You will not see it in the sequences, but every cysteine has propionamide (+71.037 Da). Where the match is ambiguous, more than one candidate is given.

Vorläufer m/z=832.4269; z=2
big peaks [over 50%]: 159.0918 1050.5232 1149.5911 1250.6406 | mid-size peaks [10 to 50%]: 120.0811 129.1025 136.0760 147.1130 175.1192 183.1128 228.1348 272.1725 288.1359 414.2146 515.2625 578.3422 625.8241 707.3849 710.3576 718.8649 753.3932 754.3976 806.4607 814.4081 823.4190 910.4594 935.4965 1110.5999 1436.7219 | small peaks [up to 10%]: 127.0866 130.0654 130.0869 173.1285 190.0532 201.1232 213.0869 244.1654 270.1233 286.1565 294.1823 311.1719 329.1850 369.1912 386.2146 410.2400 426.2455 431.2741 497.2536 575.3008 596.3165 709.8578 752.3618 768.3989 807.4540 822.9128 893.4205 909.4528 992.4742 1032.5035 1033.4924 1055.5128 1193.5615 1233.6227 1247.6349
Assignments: 120.0811 F immonium, 159.0918 W immonium, 173.1285 int TV-CO, 175.1192 y1, 183.1128 int TV-H2O, 201.1232 int TV, 228.1348 b3, 270.1233 int WT-H2O, 286.1565 int VW, 288.1359 int WT, 414.2146 b4, 431.2741 y3, 497.2536 b5-H2O, 515.2625 b5, 575.3008 y9²⁺, 578.3422 y4, 596.3165 b6-H2O, 625.8241 y10²⁺, 707.3849 y5, 709.8578 y11-H2O²⁺, 710.3576 y11-NH3²⁺, 718.8649 y11²⁺, 768.3989 y12²⁺, 806.4607 y6, 823.4190 precursor-H2O²⁺, 935.4965 y7, 1033.4924 y8-NH3, 1050.5232 y8, 1149.5911 y9, 1233.6227 y10-NH3, 1250.6406 y10, 1436.7219 y11
Putative peptide: GAVWTVDEVEFQKR
Estimated probability: 99%
Modified residues: none
Mass error: +1.6 ppm
Cleavages seen: 11 of 13
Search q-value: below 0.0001
Protein's organism: Homo sapiens
Residues the ladder does not order: G1-A2, Q12-K13

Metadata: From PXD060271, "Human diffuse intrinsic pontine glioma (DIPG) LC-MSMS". The sample analysed here came from Homo sapiens. The digestion used trypsin. MS/MS on Q Exactive HF, fragmentation by HCD.